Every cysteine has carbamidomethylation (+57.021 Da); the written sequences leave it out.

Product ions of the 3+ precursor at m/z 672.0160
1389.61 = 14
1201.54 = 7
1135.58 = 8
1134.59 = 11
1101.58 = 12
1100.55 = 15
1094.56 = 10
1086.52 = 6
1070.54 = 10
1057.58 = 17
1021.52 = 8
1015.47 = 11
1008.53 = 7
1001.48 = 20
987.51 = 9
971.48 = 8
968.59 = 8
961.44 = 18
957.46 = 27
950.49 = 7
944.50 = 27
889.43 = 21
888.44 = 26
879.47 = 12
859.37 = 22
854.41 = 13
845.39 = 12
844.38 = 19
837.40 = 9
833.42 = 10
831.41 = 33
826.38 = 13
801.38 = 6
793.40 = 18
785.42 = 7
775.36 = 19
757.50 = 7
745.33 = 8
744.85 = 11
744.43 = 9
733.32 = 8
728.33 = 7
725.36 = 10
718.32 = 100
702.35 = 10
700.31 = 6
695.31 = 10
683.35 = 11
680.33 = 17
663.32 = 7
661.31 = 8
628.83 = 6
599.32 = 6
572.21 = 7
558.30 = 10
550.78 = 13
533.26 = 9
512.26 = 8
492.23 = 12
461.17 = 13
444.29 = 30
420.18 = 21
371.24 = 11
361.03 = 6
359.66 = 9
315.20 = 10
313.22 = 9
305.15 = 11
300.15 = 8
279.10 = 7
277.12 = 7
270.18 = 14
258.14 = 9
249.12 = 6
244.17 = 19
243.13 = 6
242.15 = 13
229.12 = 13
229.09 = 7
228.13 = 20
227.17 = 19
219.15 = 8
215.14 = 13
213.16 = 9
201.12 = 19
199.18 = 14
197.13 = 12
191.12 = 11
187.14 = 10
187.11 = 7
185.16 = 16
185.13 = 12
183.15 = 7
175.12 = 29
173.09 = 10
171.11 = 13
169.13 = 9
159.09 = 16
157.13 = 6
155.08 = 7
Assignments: 492.23: y4, 718.32: y6 +PE, 359.66: y6 2+, 831.41: y7 +L, 944.50: y8 +I, 1057.58: y9 +I, 844.38: b8, 957.46: b9 +I, 1070.54: b10 +I, 258.14: y2-H2O, 700.31: y6-H2O, 826.38: b8-H2O, 300.15: internal DAL, 159.09: imm. W
Likeliest peptide: VGWSDDALIIILPESEEK
Estimated confidence: 90%
PTMs: none
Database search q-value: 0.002
Source protein: Cyclic pyranopterin monophosphate synthase (moaC, O66810)
Residues: 218-235
Precursor neutral mass: 2013.026 Da
Order not fixed by the main ion series: V1-L8, P13-E14, S15-K18

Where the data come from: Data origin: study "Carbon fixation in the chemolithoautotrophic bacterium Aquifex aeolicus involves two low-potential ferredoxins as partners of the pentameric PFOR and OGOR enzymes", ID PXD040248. Origin (species): Aquifex aeolicus. Recorded for this sample: strain: VF5; material: cells; medium: SME mineral medium with thiosulfate under H2/CO2; time: late exponential phase; extract: total protein extract (5% SDS), S-Trap digestion. The protein sample was treated with trypsin for digestion. The fragmentation method was HCD, and the measurements were made on Q Exactive.